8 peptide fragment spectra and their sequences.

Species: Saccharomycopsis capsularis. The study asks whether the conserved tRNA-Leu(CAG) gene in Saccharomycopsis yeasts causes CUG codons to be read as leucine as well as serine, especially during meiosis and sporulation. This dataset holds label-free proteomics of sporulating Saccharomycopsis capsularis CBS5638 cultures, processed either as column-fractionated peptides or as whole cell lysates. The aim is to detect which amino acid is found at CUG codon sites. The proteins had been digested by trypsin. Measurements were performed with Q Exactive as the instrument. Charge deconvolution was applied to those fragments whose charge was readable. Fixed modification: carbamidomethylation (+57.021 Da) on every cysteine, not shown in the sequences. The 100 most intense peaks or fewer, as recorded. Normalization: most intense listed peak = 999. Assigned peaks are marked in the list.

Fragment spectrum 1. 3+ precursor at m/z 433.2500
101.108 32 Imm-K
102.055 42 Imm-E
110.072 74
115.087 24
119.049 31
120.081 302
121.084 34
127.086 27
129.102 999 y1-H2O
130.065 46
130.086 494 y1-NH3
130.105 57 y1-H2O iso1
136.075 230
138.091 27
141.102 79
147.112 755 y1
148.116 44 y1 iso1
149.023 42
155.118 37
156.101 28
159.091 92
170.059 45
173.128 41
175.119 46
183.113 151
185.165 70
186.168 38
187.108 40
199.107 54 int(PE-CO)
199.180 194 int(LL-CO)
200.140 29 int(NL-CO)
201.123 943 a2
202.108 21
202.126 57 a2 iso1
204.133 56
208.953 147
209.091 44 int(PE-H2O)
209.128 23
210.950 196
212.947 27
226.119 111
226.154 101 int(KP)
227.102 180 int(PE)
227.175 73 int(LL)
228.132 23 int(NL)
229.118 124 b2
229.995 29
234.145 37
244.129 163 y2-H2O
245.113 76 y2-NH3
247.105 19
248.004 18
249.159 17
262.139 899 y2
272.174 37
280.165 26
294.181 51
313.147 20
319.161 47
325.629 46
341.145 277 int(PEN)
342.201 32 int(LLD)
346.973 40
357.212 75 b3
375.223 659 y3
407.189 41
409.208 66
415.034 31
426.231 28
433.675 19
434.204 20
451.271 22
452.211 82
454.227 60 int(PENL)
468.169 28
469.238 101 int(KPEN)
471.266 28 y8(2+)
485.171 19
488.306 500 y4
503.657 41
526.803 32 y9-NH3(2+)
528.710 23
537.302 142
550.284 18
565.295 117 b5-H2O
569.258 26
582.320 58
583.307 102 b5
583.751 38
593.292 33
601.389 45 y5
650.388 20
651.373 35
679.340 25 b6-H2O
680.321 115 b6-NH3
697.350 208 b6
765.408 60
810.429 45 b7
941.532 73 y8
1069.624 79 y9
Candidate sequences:
  DLKPENLLLDK [90%]
  DIKPENILLDK [5%]
Modified residues: none; Explained intensity: 71%

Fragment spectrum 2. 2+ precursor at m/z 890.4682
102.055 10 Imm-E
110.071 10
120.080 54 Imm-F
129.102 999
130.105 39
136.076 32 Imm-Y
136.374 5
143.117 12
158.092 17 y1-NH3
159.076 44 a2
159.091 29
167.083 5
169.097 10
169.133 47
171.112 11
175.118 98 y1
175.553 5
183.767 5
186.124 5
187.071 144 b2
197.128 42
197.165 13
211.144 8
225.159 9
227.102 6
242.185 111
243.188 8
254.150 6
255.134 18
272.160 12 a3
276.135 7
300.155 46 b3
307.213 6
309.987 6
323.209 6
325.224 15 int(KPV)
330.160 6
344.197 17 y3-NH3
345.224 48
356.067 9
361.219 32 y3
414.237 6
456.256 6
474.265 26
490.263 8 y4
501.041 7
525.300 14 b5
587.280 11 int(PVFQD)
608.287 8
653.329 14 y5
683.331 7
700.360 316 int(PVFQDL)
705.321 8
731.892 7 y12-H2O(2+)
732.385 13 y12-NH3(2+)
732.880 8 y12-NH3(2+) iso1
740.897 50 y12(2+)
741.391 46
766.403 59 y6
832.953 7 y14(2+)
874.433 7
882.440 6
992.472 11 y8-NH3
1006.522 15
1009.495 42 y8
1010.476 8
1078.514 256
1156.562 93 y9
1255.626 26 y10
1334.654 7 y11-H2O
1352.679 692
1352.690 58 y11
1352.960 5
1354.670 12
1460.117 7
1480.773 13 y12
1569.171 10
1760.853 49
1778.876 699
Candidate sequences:
  DALKPVFQDLYESVR [99%]
Modified residues: none; Explained intensity: 28%

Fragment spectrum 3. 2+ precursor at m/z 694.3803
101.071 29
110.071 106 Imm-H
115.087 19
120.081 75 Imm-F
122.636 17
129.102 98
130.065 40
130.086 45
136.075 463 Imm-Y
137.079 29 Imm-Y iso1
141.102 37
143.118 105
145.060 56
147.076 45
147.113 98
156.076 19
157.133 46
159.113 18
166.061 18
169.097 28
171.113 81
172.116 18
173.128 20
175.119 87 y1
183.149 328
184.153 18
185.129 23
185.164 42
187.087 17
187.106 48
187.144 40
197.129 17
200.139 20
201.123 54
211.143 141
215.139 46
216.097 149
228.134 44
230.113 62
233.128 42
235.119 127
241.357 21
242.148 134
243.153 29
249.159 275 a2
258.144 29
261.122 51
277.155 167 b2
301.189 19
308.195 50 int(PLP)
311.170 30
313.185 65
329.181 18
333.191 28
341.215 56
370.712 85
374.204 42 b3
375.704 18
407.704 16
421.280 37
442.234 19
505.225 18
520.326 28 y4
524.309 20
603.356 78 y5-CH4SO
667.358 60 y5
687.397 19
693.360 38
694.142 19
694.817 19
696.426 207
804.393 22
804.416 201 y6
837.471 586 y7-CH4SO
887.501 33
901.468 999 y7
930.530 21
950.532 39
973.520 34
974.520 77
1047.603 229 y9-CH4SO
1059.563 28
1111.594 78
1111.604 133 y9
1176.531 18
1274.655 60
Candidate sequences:
  IYPLPHM(ox)FVVR [99%]
Modified residues: oxidation on M7; Explained intensity: 51%

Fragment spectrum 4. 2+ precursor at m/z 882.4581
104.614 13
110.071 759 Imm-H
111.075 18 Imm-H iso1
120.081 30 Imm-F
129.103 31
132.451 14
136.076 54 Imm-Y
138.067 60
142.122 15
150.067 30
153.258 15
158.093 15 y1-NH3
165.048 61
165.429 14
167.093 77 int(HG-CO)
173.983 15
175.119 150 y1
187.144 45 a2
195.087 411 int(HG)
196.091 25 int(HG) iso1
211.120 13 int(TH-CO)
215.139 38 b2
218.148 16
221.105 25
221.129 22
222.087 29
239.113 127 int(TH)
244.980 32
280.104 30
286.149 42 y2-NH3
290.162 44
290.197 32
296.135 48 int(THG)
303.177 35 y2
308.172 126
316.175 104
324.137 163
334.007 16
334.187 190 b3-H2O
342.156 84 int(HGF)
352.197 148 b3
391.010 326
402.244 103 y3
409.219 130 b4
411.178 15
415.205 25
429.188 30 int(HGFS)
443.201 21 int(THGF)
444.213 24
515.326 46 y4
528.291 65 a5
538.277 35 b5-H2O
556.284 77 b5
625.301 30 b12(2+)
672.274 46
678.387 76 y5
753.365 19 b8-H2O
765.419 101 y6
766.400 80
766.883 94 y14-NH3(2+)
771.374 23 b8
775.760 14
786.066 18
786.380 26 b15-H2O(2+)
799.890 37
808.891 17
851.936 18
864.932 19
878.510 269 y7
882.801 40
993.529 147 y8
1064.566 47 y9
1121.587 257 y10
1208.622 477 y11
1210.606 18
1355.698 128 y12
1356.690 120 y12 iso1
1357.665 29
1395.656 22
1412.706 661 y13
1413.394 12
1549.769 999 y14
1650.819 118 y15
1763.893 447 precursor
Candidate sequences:
  ITHGFSGADLSYIVQR [99%]
Modified residues: none; Explained intensity: 80%

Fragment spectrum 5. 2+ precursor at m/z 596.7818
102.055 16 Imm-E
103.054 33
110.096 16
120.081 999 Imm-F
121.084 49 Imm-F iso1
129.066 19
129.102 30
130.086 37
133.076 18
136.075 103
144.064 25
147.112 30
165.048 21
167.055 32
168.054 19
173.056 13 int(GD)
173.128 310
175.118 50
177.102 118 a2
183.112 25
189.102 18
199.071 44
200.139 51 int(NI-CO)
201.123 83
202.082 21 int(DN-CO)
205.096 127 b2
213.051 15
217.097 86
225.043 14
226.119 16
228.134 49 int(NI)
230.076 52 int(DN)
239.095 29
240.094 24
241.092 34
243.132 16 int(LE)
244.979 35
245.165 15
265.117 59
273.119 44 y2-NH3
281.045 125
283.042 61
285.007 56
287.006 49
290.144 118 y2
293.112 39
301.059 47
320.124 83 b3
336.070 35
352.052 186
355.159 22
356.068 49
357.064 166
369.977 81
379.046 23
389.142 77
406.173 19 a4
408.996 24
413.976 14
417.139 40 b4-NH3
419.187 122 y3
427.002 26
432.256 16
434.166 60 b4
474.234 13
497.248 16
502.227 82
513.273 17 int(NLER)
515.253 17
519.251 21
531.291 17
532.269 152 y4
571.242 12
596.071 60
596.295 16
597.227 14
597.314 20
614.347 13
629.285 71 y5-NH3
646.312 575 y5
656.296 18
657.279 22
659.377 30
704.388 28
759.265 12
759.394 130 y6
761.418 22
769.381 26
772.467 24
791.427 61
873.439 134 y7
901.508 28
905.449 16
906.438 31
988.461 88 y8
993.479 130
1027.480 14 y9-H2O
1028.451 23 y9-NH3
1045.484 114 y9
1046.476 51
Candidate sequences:
  FGDNINLERD [99%]
Modified residues: none; Explained intensity: 51%

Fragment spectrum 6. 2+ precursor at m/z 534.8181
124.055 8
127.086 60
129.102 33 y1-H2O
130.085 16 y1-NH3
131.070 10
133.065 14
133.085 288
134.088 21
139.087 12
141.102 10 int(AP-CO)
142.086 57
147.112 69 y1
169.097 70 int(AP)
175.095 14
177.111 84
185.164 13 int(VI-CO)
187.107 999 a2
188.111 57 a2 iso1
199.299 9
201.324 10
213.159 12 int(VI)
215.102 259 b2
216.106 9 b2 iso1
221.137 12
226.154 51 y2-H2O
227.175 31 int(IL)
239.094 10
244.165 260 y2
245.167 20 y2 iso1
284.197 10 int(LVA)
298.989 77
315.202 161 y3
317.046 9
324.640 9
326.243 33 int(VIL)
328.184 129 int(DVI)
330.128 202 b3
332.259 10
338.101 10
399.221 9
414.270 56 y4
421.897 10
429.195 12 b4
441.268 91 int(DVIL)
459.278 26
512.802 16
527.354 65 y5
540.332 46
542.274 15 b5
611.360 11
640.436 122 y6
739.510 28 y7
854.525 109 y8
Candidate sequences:
  DVDVILVAPK [99%]
Modified residues: none; Explained intensity: 78%

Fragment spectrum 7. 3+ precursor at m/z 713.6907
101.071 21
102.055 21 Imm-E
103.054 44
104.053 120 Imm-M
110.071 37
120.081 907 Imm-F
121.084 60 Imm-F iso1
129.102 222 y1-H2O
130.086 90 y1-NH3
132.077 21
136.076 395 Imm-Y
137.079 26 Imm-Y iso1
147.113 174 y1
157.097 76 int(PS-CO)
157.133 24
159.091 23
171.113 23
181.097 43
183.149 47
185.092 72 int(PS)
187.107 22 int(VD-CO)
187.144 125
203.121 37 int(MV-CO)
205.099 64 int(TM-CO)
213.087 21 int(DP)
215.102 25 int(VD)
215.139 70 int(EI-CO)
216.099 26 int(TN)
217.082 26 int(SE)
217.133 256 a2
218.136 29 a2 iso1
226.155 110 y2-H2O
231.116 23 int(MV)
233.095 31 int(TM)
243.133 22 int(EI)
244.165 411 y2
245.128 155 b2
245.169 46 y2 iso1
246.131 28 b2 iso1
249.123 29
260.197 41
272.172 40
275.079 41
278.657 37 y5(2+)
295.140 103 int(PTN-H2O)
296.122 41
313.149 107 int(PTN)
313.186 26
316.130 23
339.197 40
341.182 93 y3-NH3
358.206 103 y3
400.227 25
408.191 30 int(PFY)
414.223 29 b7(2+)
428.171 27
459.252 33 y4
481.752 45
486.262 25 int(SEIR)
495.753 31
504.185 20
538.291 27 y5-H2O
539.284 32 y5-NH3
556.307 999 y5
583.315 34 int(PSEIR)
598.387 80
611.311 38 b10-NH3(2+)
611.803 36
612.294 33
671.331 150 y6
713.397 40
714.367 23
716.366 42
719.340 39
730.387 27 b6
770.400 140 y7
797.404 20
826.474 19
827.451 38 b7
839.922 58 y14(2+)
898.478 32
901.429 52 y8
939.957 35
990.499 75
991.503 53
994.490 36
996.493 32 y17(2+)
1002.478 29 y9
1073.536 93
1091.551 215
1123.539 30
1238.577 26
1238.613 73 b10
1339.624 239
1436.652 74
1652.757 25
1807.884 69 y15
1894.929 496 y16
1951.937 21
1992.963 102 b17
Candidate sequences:
  FPSEIRPFYTMVDPTNPK [90%]
  FPSEIRPYFTMVDPTNPK [10%]
Modified residues: none; Explained intensity: 75%

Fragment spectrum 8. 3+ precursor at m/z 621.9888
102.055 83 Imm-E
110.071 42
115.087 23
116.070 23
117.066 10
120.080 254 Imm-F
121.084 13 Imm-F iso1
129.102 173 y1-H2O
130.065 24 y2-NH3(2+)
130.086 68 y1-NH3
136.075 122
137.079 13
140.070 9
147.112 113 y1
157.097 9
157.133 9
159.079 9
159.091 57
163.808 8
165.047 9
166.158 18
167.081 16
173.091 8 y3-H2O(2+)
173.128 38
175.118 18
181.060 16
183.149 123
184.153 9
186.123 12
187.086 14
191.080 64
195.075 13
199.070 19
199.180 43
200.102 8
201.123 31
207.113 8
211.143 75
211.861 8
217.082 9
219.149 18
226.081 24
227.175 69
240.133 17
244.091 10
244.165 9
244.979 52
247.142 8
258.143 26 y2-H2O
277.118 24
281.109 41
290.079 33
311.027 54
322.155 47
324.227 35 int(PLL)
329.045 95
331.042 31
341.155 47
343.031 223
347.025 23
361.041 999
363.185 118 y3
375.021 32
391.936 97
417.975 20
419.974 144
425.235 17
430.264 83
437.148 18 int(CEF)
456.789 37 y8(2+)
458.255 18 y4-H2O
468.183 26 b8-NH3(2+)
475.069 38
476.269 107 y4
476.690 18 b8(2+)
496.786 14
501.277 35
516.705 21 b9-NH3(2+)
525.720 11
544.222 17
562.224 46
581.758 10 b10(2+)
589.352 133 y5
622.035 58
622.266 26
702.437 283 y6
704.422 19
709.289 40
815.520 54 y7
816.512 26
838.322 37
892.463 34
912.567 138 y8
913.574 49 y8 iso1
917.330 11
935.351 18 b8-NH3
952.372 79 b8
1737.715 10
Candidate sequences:
  NGKCEFESPLLLLSEK [90%]
Modified residues: only the fixed ones; Explained intensity: 35%